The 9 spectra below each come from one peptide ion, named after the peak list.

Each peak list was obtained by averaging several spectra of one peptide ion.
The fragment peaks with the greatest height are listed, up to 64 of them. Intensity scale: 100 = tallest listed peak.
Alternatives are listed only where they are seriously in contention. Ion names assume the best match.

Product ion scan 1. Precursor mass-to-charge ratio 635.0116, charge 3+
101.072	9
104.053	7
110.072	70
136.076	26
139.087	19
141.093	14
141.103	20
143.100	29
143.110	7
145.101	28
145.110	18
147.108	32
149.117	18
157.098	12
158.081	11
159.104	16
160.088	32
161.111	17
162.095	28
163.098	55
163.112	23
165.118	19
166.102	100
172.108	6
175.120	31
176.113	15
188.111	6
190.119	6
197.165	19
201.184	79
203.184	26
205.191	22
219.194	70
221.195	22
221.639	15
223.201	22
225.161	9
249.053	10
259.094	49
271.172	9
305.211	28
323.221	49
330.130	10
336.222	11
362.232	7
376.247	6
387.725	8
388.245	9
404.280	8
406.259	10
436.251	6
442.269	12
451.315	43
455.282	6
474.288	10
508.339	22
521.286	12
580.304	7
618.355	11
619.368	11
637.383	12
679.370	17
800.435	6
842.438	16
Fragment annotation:
- 104.053: immonium M
- 110.072: immonium H
- 136.076: immonium Y
- 305.211: intact tag
- 387.725: y4++
- 436.251: b1
- 451.315: y1
- 508.339: y2
- 580.304: b3
- 619.368: y3-H2O
- 637.383: y3
- 679.370: b4
- 842.438: b5
Candidates:
- [iTRAQ8plex]-MSGVYVTSHEGK[iTRAQ8plex] - firm

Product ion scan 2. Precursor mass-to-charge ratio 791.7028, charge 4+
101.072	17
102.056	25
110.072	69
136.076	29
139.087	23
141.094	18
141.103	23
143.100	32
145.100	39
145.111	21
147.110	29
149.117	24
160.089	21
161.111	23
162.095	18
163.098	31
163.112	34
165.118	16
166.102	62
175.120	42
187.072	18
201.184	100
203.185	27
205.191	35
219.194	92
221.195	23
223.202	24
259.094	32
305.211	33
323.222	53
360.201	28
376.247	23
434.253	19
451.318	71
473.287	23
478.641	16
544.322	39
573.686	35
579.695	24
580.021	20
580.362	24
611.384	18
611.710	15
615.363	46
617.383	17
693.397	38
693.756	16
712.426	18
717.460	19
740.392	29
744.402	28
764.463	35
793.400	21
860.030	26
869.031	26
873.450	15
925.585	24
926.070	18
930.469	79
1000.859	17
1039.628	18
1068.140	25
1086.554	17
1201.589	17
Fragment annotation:
- 101.072: immonium Q
- 102.056: immonium E
- 175.120: y1
- 305.211: intact tag
- 360.201: y3
- 473.287: y4
- 478.641: b7+++
- 544.322: y5
- 579.695: b10+++
- 580.021: b10+++ 13C
- 580.362: b10+++ 13C2
- 615.363: y6
- 617.383: b11+++
- 712.426: b14+++
- 717.460: b7++
- 744.402: y7
- 764.463: b16+++
- 860.030: b10-H2O++
- 869.031: b10++
- 873.450: y8
- 925.585: b11++
- 930.469: y9
- 1039.628: b13++
- 1068.140: b14++
- 1086.554: y11
- 1201.589: y12
Candidates:
- [iTRAQ8plex]-RVVINK[iTRAQ8plex]DTTTIIDGVGEEAAIQGR - firm

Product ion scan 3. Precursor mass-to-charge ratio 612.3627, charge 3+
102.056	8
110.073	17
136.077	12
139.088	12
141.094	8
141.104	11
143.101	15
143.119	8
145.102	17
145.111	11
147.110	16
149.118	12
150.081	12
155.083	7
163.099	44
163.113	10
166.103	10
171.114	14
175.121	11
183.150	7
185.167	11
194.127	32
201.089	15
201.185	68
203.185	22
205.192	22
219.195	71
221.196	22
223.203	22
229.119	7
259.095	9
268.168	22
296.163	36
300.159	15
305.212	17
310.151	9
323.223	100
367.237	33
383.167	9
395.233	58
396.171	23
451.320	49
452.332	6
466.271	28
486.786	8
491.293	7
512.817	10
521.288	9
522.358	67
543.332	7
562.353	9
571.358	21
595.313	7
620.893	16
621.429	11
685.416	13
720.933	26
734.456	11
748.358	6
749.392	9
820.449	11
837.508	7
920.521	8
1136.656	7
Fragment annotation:
- 102.056: immonium E
- 305.212: intact tag
- 451.320: y1
- 522.358: y2
- 621.429: y3
- 837.508: y5
- 1136.656: y8
Candidates:
- [iTRAQ8plex]-Q[Gln->pyro-Glu]AIVAEVSEVAK[iTRAQ8plex] - good

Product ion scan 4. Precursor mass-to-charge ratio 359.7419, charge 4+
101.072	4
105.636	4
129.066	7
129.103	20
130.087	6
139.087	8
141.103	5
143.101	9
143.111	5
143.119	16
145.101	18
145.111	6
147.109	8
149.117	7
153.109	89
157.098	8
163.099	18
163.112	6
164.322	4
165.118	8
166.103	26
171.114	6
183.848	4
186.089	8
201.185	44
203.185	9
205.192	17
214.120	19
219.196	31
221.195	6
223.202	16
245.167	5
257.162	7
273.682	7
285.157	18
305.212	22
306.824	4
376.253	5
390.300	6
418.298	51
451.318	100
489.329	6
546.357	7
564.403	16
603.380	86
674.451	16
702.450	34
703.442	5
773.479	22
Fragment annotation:
- 186.089: AGG internal
- 214.120: GGV internal
- 285.157: AGGV internal
- 305.212: intact tag
- 390.300: a1
- 418.298: b1
- 451.318: y1
- 489.329: b2
- 546.357: b3
- 564.403: y2
- 603.380: b4
- 674.451: a5
- 702.450: b5
- 703.442: b5 13C
- 773.479: b6
Candidates:
- [iTRAQ8plex]-LAGGVAVIK[iTRAQ8plex] - firm

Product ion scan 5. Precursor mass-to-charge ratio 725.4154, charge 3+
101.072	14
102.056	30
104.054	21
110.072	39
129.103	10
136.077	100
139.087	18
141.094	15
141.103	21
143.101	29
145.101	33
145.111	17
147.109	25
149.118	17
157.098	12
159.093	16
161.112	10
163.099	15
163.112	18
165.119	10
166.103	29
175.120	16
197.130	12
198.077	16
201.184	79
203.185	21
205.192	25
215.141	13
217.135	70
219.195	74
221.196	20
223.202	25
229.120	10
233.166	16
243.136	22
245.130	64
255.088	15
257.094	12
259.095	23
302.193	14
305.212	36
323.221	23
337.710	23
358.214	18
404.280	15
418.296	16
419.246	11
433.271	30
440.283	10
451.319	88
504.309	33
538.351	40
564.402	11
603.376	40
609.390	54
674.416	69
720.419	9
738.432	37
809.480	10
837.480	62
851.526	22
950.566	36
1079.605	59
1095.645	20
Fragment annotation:
- 101.072: immonium Q
- 102.056: immonium E
- 136.077: immonium Y
- 305.212: intact tag
- 358.214: PFI internal
- 433.271: b1
- 451.319: y1
- 504.309: b2
- 538.351: y2
- 603.376: b3
- 609.390: y3
- 674.416: b4
- 720.419: y4-H2O
- 738.432: y4
- 809.480: a5
- 837.480: b5
- 950.566: b6
- 1079.605: b7
- 1095.645: y7
Candidates:
- [iTRAQ8plex]-QAVAYLEPFIEASK[iTRAQ8plex] - firm

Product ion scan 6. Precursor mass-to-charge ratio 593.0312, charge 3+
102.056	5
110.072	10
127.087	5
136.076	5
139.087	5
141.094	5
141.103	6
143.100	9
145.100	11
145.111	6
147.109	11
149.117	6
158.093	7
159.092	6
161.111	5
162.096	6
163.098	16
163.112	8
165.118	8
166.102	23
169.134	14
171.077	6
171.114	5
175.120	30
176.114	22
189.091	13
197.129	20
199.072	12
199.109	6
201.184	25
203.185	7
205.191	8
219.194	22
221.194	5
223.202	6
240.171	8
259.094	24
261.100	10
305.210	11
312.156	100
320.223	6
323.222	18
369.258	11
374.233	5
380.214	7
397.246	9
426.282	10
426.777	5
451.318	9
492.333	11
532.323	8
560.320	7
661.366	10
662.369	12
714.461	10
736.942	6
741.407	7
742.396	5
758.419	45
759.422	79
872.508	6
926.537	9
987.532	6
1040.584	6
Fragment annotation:
- 102.056: immonium E
- 158.093: y1-NH3
- 175.120: y1
- 305.210: intact tag
- 369.258: b1++
- 426.282: b2++
- 426.777: b2++ 13C
- 532.323: b4++
- 714.461: y6
- 736.942: b8-NH3++
- 926.537: y8
- 1040.584: y9
Candidates:
- [iTRAQ8plex]-K[iTRAQ8plex]NPDALELIR - good

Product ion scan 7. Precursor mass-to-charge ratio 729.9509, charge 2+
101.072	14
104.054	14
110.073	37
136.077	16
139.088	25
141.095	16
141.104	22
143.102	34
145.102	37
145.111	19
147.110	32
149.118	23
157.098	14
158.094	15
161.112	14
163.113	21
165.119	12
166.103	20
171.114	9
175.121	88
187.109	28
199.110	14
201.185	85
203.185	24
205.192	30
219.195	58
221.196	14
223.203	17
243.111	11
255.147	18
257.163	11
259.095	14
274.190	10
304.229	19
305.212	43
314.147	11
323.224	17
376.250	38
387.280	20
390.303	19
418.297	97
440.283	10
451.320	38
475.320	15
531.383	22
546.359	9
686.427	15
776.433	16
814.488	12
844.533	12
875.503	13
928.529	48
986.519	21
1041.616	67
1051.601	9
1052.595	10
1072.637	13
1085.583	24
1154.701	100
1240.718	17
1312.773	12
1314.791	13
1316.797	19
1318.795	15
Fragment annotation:
- 101.072: immonium Q
- 158.094: y1-NH3
- 175.121: y1
- 257.163: y2-NH3
- 274.190: y2
- 305.212: intact tag
- 314.147: NQA internal
- 387.280: y3
- 390.303: a1
- 418.297: b1
- 531.383: b2
- 686.427: y6
- 814.488: y7
- 844.533: b5
- 928.529: y8
- 1041.616: y9
- 1072.637: b7
Candidates:
- [iTRAQ8plex]-LINQAVEIVR - firm

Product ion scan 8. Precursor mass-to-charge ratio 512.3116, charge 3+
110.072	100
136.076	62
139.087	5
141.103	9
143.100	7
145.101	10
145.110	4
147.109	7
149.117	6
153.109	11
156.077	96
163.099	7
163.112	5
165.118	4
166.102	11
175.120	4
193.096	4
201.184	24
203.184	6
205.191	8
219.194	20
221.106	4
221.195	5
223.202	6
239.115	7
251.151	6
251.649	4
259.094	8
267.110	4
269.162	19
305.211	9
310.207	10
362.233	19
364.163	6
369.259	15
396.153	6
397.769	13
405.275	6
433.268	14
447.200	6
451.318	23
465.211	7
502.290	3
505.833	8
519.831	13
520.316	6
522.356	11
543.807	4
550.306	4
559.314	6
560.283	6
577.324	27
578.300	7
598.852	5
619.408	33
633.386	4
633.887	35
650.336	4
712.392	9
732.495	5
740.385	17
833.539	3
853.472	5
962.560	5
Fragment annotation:
- 110.072: immonium H
- 156.077: y1
- 251.151: y2-H2O
- 269.162: y2
- 305.211: intact tag
- 369.259: b1++
- 397.769: b2++
- 519.831: b4++
- 633.887: b6++
Candidates:
- [iTRAQ8plex]-K[iTRAQ8plex]GPFIDLH - firm

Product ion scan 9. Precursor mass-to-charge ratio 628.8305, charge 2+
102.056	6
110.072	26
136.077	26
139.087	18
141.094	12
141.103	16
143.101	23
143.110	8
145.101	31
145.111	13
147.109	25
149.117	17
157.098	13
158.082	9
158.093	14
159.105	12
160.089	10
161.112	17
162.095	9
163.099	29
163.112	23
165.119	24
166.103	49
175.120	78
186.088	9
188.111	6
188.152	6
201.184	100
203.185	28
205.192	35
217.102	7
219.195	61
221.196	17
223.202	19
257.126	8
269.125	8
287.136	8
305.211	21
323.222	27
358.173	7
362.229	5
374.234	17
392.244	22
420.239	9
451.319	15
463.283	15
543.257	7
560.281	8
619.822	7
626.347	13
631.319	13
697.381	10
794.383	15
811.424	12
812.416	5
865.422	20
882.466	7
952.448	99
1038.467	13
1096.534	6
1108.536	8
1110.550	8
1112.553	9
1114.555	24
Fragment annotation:
- 102.056: immonium E
- 136.077: immonium Y
- 158.093: y1-NH3
- 175.120: y1
- 257.126: ANA internal
- 287.136: y2-NH3
- 305.211: intact tag
- 358.173: y3-NH3
- 392.244: b1
- 463.283: b2
- 543.257: y5-NH3
- 560.281: y5
- 619.822: p-H2O++
- 626.347: b3
- 631.319: y6
- 697.381: b4
- 794.383: y7
- 811.424: b5
- 812.416: b5 13C
- 865.422: y8
- 882.466: b6
Candidates:
- [iTRAQ8plex]-SAYANAAER - firm

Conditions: Sampled organism(s): Escherichia coli. The peptide ions were fragmented by HCD.